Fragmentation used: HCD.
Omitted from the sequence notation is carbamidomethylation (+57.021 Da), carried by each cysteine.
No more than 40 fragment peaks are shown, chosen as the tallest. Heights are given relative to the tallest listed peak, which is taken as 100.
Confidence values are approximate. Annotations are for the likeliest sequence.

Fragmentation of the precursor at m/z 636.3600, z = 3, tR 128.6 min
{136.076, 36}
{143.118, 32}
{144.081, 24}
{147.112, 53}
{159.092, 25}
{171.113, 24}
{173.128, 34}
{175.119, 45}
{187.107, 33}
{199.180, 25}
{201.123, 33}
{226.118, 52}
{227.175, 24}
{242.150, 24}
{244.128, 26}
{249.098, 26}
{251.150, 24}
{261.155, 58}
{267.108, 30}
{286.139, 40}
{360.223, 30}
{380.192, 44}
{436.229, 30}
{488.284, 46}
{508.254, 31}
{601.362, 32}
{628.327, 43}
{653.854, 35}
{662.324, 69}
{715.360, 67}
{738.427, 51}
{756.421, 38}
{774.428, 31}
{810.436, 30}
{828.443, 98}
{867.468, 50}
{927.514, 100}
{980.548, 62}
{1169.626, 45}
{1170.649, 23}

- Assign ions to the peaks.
  147.112 -> y1 +K, 261.155 -> y2 +N, 360.223 -> y3 +V, 488.284 -> y4 +Q, 601.362 -> y5 +I, 738.427 -> y6 +H, 867.468 -> y7 +E, 980.548 -> y8 +I, 628.327 -> b6, 715.360 -> b7 +S, 828.443 -> b8 +L, 927.514 -> b9 +V, 1169.626 -> b11 +IE, 653.854 -> b12^2 +H, 774.428 -> b14^2 +IQ, 244.128 -> y2-NH3, 810.436 -> b8-H2O, 143.118 -> GL-CO internal, 171.113 -> GL internal, 173.128 -> SL-CO internal, 201.123 -> SL internal, 242.150 -> IQ internal, 249.098 -> EH-H2O internal, 251.150 -> HI internal, 267.108 -> EH internal, 286.139 -> GLD internal, 380.192 -> IEH internal, 508.254 -> EHIQ internal

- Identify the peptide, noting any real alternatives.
  KGLDVDSLVIEHIQVNK [0.99]

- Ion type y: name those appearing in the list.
  y1, y2, y3, y4, y5, y6, y7 and y8.

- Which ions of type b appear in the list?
  b6, b7, b8, b9, b11, b12 and b14.

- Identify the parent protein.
  Large ribosomal subunit protein uL22 (RPL17, P18621), residues 105 to 121.